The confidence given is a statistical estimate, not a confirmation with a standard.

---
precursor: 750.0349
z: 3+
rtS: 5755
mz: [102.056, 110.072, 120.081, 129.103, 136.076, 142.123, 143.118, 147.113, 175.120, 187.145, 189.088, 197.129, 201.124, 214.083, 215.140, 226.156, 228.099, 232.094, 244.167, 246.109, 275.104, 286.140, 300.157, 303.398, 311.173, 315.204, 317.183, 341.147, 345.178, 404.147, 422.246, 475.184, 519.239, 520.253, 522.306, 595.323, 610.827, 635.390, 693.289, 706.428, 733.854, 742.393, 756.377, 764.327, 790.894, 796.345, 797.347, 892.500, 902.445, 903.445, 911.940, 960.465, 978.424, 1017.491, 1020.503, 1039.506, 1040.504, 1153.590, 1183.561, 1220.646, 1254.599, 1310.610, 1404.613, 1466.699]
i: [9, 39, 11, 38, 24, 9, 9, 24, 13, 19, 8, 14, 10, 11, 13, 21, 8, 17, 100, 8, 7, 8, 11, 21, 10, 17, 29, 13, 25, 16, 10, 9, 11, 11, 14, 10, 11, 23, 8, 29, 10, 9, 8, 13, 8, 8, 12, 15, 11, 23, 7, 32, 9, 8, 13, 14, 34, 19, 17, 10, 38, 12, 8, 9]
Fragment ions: 129.103 -> y1-18; 960.465 -> y18(2+); 147.113 -> y1; 187.145 -> a2; 197.129 -> b2-18; 215.140 -> b2; 764.327 -> y7; 1310.610 -> y12; 120.081 -> immonium F; 311.173 -> b3-18; 201.124 -> y2-17; 733.854 -> y14(2+); 102.056 -> immonium E; 1466.699 -> y14; 978.424 -> y9; 693.289 -> y6; 1017.491 -> y19(2+); 911.940 -> y17(2+)
Candidate: LTNPNEIGVGFKDVAGC(+57.02)EEAK
Probability: 0.90
Molecular formula: C96H154N26O34S; Precursor mass error: -0.6 ppm; Share of listed intensity explained: 24%; Bonds covered: 9 of 20; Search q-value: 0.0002; From protein: AFG3 like matrix AAA peptidase subunit 2, isoform A (Afg3l2, Q8T4G5); Residues: 317-337; Organism: Drosophila melanogaster; Order not shown by the fragments: L1-T2, N5-I7, G8-V9, G10-K12, D13-V14, G16-A20
Looks chimeric with: SSGIIHFNYYAPK [z=2] - 232.094 -> b3; 244.167 -> y2; 315.204 -> y3; 345.178 -> b4; 595.323 -> b6; 742.393 -> b7; 902.445 -> y7; 1039.506 -> y8

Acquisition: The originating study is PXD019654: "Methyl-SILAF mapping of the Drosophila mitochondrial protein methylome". The sample under study is from Drosophila melanogaster. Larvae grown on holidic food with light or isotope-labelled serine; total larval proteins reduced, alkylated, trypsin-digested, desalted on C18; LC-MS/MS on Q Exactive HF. The protease here was trypsin. Note that fragmentation was by HCD.